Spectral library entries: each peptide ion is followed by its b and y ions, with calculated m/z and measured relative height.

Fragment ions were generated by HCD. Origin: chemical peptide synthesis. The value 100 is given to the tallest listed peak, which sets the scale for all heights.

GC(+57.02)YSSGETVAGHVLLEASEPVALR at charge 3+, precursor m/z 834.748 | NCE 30
175.1190	12	y1
218.0594	100	b2
278.1843	3	y5++
381.1227	16	b3
468.1548	5	b4
555.3613	66	y5
684.4039	13	y6
717.4092	11	y13++
745.9199	5	y14++
771.4359	40	y7
781.4385	10	y15++
842.4730	52	y8
881.4965	16	y17++
971.5156	56	y9
974.5286	48	y19++
1018.0446	51	y20++
1061.5605	78	y21++
1084.5997	47	y10
1143.0923	56	y22++
1197.6837	54	y11
1296.7522	34	y12
1433.8110	9	y13
1490.8325	14	y14
1561.8696	13	y15

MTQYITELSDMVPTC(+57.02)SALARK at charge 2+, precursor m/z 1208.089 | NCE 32
361.1540	23	b3
524.2173	20	b4
637.3014	9	b5
1003.5353	100	y9
1102.6038	13	y10
1233.6442	27	y11
1348.6711	23	y12
1435.7032	54	y13
1548.7872	31	y14
1677.8298	20	y15
1778.8776	48	y16
1891.9615	12	y17

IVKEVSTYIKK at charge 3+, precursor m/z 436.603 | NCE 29
147.1128	21	y1
194.6496	2	y3++
213.1598	19	b2
275.2078	29	y2
276.1812	13	y4++
326.7050	8	y5++
328.7025	3	b6++
341.2547	2	b3
370.2211	9	y6++
388.2918	28	y3
470.2973	11	b4
484.2766	8	y8++
517.3000	2	b9++
548.3240	100	y9++
551.3552	36	y4
569.3657	6	b5
597.8583	55	y10++
652.4028	28	y5
656.3978	4	b6
739.4349	32	y6
757.4454	4	b7
838.5033	23	y7
920.5088	6	b8
967.5459	47	y8
1095.6409	2	y9